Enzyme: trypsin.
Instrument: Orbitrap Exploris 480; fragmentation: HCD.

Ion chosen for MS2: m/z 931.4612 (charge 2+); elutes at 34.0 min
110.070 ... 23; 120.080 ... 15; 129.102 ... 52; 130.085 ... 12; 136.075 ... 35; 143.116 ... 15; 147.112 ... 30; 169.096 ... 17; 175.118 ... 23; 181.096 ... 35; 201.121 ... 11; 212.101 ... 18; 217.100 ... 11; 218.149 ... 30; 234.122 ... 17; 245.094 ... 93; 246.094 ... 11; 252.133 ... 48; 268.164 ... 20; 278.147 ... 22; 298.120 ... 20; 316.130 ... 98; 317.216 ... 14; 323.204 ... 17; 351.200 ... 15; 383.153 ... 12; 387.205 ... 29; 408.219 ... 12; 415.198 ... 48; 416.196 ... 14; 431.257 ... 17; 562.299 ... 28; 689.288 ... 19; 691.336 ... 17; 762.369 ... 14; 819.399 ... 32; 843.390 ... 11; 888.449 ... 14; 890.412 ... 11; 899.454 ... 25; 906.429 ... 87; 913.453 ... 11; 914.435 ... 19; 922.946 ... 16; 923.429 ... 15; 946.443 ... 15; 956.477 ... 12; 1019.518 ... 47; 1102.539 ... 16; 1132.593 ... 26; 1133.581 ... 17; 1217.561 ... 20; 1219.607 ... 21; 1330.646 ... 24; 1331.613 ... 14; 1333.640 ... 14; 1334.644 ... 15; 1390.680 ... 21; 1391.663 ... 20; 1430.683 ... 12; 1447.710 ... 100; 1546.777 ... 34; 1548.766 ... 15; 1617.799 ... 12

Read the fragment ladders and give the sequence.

With m/z 931.4612 and charge 2+, the precursor has a neutral mass of 1860.908 Da.

y ladder as read from the C-terminus, with water plus a proton (19.018) as the base:
y1 147.112: +128.094 = K
y2 218.149: +71.037 = A
y3 317.216: +99.067 = V
y4 431.257: +114.041 = N
y5 562.299: +131.042 = M
y6 691.336: +129.037 = E
y7 762.369: +71.033 = A
y8 819.399: +57.030 = G
y9 906.429: +87.030 = S
y10 1019.518: +113.089 = L/I
y11 1132.593: +113.075 = L/I
y12 1219.607: +87.014 = S
y14 1390.680: +171.073 = possibly G + N (order not shown)
y15 1447.710: +57.030 = G
y16 1546.777: +99.067 = V
y17 1617.799: +71.022 = A
Final y -> MH+: 244.12 = possibly F + P, or L/I + M (order not shown)

The b ladder begins at 1.007 (a proton) and is read from the N-terminus:
b2 245.094: +244.087 = possibly D + E, or M(+15.99) + P (order not shown)
b3 316.130: +71.036 = A
b4 415.198: +99.068 = V
b 843.390: +428.192 = a gap (residues unknown)
b 956.477: +113.087 = L/I

Combined: {244.087}AVG{171.073}SLLSGAEMNVAK. These steps give only the mass of each gap. Each L may be isoleucine.

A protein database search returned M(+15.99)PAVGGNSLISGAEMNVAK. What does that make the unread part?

244.087 Da is M(+15.99)P, whose residues add up to 244.088.
171.073 Da is GN, whose residues add up to 171.064.
Its calculated mass is 1860.907 Da, and the precursor gives 1860.908.

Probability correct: 99%
Identified fragments: 1447.71 y15 | 316.13 b3 | 245.09 b2 | 906.43 y9 | 129.10 y1-H2O | 415.20 b4 | 252.13 b3-CH4SO | 1019.52 y10 | 181.10 b2-CH4SO | 1546.78 y16 | 819.40 y8 | 147.11 y1 | 218.15 y2 | 387.21 a4 | 562.30 y5 | 1132.59 y11 | 899.45 prec-CH4SO++ | 1219.61 y12 | 1390.68 y14 | 298.12 b3-H2O | 268.16 int(PAV) | 431.26 y4 | 691.34 y6 | 169.10 int(PA) | 922.95 prec-NH3++ | 351.20 b4-CH4SO | 317.22 y3 | 416.20 int(MNVA) | 762.37 y7 | 956.48 b10 | 130.09 y1-NH3 | 1430.68 y15-NH3 | 1617.80 y17 | 408.22 b5-CH4SO | 201.12 y2-NH3 | 843.39 b9 | 217.10 a2